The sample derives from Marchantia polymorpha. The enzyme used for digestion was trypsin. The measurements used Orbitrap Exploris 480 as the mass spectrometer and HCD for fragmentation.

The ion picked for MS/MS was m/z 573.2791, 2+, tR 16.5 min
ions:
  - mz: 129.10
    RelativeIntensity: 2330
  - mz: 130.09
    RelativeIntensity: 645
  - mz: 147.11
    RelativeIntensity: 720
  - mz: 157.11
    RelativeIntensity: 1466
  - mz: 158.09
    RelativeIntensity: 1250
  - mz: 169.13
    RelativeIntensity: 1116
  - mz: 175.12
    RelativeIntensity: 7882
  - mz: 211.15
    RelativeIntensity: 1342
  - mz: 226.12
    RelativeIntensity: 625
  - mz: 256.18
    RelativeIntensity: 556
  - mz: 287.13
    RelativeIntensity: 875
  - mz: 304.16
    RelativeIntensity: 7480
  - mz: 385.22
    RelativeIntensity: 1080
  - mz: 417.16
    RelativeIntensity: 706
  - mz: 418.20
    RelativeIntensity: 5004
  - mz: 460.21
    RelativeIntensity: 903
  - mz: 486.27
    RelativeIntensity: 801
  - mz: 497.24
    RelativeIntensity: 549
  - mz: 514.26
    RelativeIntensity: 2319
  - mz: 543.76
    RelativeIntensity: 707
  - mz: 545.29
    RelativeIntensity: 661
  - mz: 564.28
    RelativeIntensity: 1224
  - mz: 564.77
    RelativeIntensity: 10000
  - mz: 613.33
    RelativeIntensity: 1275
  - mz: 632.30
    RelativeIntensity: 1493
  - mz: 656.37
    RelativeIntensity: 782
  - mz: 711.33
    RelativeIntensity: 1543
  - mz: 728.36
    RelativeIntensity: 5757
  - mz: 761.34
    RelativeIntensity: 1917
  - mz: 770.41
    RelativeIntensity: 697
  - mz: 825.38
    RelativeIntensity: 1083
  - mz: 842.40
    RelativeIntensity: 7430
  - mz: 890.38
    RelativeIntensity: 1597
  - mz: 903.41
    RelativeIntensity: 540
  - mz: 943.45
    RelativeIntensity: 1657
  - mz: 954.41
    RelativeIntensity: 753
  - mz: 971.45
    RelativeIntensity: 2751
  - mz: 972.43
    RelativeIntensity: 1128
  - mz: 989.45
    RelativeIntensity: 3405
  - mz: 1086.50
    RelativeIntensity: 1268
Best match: RVEEVN(+0.98)NER
Chance of being right: 95%
PTMs: deamidation on N6
Precursor error: -3.2 ppm
Bond coverage: 8 of 8
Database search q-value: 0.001
Measured neutral mass: 1144.544 Da
Order not fixed by the main ion series: none
Labelled peaks:
157.11  y1-H2O
158.09  y1-NH3
175.12  y1
256.18  b2
287.13  y2-NH3
304.16  y2
385.22  b3
418.20  y3
486.27  a4
497.24  b4-NH3
514.26  b4
564.28  precursor-H2O(2+)
564.77  precursor-NH3(2+)
613.33  b5
632.30  y5
711.33  b6-NH3
728.36  b6
761.34  y6
825.38  b7-NH3
842.40  b7
890.38  y7
943.45  a8
954.41  b8-NH3
971.45  b8
972.43  y8-NH3
989.45  y8